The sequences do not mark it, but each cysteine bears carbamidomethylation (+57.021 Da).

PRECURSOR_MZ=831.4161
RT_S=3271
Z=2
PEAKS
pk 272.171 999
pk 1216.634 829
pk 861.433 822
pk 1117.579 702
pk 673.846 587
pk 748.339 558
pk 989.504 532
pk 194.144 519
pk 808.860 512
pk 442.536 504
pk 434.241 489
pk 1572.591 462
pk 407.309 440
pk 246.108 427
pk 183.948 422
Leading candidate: SGTAEVQKLEWSNGR (0.90)
PTMs: none
Formula: C70H112N22O25
Precursor error: +0.5 ppm
Bond coverage: 6 of 14
Protein match: YtmB (BATR1942_13070, A0ABM5M068)
Measured neutral mass: 1660.818 Da
Stretches of unproven order: S1-T3, A4-E5, E10-R15
Peaks accounted for: 748.339 y6; 861.433 y7; 989.504 y8; 1117.579 y9; 1216.634 y10; 246.108 b3

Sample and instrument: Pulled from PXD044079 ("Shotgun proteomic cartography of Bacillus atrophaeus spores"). Taxon: Bacillus atrophaeus ATCC 9372. Sample details: strain: ATCC 9372; material: spores; extract: SDS-PAGE single band, trypsin digest. Proteolysis was carried out with trypsin. Instrument | Q Exactive HF.